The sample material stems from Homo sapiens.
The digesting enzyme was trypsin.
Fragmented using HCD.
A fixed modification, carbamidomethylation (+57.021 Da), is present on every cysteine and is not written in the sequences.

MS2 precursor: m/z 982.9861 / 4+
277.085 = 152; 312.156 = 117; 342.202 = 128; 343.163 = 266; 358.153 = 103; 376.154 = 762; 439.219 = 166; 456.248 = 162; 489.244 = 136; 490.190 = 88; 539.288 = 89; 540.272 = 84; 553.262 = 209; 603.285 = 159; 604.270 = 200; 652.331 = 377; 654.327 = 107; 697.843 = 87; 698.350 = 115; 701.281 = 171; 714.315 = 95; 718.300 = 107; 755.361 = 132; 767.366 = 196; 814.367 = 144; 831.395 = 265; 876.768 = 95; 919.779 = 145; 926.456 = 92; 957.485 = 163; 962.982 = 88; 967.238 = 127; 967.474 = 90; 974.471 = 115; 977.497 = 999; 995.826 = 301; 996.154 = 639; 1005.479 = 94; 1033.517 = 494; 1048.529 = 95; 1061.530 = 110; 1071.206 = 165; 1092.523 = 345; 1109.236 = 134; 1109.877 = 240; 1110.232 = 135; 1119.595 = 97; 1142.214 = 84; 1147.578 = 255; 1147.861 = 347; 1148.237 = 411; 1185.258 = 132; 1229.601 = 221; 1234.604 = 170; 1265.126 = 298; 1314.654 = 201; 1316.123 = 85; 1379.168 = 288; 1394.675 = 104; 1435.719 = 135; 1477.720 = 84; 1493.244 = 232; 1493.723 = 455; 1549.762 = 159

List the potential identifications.
VEM(ox)LDNLLDIEVAYSLLRGGSDDSSKDPIDVNYEK
Probability: 99%
Not ruled out: none close

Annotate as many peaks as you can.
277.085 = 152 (int. EM(ox)); 312.156 = 117 (b3-64); 342.202 = 128 (int. LLD); 343.163 = 266 (int. LDN); 358.153 = 103 (unknown); 376.154 = 762 (b3); 439.219 = 166 (y3); 456.248 = 162 (int. LDNL); 489.244 = 136 (b4); 490.190 = 88 (unknown); 539.288 = 89 (int. PIDVN); 540.272 = 84 (b5-64); 553.262 = 209 (y4); 603.285 = 159 (unknown); 604.270 = 200 (b5); 652.331 = 377 (y5); 654.327 = 107 (y11^2); 697.843 = 87 (y12^2); 698.350 = 115 (y12^2 iso1); 701.281 = 171 (b6-17); 714.315 = 95 (unknown); 718.300 = 107 (b6); 755.361 = 132 (y13^2); 767.366 = 196 (y6); 814.367 = 144 (b7-17); 831.395 = 265 (b7); 876.768 = 95 (y24^3); 919.779 = 145 (y25^3); 926.456 = 92 (b8-18); 957.485 = 163 (y26^3); 962.982 = 88 (unknown); 967.238 = 127 (unknown); 967.474 = 90 (unknown); 974.471 = 115 (unknown); 977.497 = 999 (y8); 995.826 = 301 (y27^3); 996.154 = 639 (y27^3 iso1); 1005.479 = 94 (unknown); 1033.517 = 494 (y28^3); 1048.529 = 95 (unknown); 1061.530 = 110 (unknown); 1071.206 = 165 (y29^3); 1092.523 = 345 (y9); 1109.236 = 134 (y30^3); 1109.877 = 240 (unknown); 1110.232 = 135 (unknown); 1119.595 = 97 (unknown); 1142.214 = 84 (unknown); 1147.578 = 255 (y31^3); 1147.861 = 347 (unknown); 1148.237 = 411 (unknown); 1185.258 = 132 (y32^3); 1229.601 = 221 (y22^2); 1234.604 = 170 (unknown); 1265.126 = 298 (y23^2); 1314.654 = 201 (y24^2); 1316.123 = 85 (unknown); 1379.168 = 288 (y25^2); 1394.675 = 104 (y12); 1435.719 = 135 (y26^2); 1477.720 = 84 (unknown); 1493.244 = 232 (y27^2); 1493.723 = 455 (unknown); 1549.762 = 159 (y28^2)

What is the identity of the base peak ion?
The signal at m/z 977.497 corresponds to y8, namely the last 8 residues (PIDVNYEK), charge 1+.